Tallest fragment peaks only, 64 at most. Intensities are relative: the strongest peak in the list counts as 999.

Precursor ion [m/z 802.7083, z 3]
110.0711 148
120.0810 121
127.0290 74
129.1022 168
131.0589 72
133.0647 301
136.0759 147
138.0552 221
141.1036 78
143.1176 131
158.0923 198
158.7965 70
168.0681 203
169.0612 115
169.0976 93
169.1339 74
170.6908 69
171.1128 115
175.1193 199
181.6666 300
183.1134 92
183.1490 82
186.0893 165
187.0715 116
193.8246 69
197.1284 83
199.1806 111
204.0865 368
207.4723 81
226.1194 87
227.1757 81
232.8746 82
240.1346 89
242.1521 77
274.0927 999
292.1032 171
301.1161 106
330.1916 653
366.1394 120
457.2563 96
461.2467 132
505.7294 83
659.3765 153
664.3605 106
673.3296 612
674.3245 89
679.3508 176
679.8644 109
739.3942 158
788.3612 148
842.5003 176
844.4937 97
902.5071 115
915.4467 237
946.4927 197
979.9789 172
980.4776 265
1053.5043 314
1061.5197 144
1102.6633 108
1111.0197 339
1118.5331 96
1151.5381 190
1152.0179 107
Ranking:
1. NADFEVEEDRDEDLLQALER, probability 0.90
Formula: C100H156N28O41
Explained intensity: 24%
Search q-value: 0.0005
Protein: Polyphosphate kinase (ppk, P9WHV9)
Protein positions: 285-304
Protein's organism: Mycobacterium tuberculosis
Order not fixed by the main ion series: N1-A2, V6-D9, R10-D13, L14-E19
Peak identities:
* 1111.0197 = y18++
* 1053.5043 = y17++
* 980.4776 = y16++ isotope
* 915.4467 = y15++
* 175.1193 = y1
* 158.0923 = a2
* 679.3508 = y11++
* 842.5003 = y7
* 979.9789 = y16++
* 186.0893 = b2
* 120.0810 = imm F
* 169.0612 = b2-NH3
* 301.1161 = b3

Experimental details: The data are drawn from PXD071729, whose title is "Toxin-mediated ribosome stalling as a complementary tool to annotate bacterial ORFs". Derived from Mycobacterium tuberculosis H37Rv. The protease here was trypsin. MS instrument: Orbitrap Eclipse.